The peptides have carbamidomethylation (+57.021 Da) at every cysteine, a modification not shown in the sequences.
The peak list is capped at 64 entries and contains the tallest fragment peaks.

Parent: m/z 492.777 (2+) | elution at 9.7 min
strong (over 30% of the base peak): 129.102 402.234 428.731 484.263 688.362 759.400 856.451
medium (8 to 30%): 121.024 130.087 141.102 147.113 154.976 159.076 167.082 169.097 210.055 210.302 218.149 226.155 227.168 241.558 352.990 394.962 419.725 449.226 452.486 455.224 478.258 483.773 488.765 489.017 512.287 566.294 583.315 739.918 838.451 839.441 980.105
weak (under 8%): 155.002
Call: KPASAQPSAK
Reliability: very strong, 99%
Theoretical neutral mass: 983.5400 Da | Intensity explained: 75% | Cleavages seen: 6 of 9 | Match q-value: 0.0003 | Protein: 60S ribosomal protein L23a (LOC113507000, A0A7E5WZK0) | Species: Trichoplusia ni | Measured neutral mass: 983.539 Da | Residues the ladder does not order: S4-Q6, P7-S8
Ions assigned: [(129.102, "y(1)-H2O"), (130.087, "y(1)-NH3"), (141.102, "internal PA-CO"), (147.113, "y(1)"), (159.076, "internal AS"), (169.097, "internal PA"), (218.149, "y(2)"), (226.155, "b(2)"), (402.234, "y(4)"), (419.725, "b(9)²⁺"), (428.731, "y(9)²⁺"), (455.224, "internal PASAQ"), (483.773, "p-H2O²⁺"), (484.263, "p-NH3²⁺"), (512.287, "y(5)-H2O"), (566.294, "b(6)-NH3"), (583.315, "b(6)"), (688.362, "y(7)"), (759.400, "y(8)"), (856.451, "y(9)")]

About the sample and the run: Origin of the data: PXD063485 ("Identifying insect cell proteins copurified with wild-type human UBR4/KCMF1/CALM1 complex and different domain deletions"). The sample derives from Trichoplusia ni. Protein cleavage by trypsin. Instrument and fragmentation method: Orbitrap Exploris 480, HCD.